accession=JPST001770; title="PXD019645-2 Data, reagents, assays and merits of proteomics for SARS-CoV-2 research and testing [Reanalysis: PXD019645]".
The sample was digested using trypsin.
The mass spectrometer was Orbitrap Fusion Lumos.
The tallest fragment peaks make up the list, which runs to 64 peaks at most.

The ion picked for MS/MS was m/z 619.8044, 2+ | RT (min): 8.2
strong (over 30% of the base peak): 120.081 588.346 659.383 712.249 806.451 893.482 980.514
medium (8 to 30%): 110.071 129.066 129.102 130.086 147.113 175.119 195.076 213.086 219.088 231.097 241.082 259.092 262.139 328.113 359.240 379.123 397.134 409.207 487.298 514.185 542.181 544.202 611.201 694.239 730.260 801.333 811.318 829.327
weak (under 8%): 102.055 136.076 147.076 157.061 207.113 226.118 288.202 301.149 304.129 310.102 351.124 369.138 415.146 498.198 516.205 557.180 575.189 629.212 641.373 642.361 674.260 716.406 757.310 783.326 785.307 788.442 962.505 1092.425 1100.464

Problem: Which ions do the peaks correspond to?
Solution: y(1)+ = 175.119 | y(2)+ = 288.202 | y(3)+ = 359.240 | y(4)+ = 487.298 | y(5)+ = 588.346 | y(6)+ = 659.383 | y(7)+ = 806.451 | y(8)+ = 893.482 | y(9)+ = 980.514 | b(2)+ = 259.092 | y(6)-H2O+ = 641.373 | y(6)-NH3+ = 642.361 | y(7)-H2O+ = 788.442 | y(9)-H2O+ = 962.505 | b(2)-H2O+ = 241.082 | b(3)-H2O+ = 328.113 | b(4)-H2O+ = 415.146 | a(1)+ = 102.055 | a(2)+ = 231.097 | internal-ATQ = 301.149 | immonium F = 120.081

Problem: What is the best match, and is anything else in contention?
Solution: EESSFATQALR
Probability correct: 0.99

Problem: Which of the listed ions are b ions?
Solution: b2.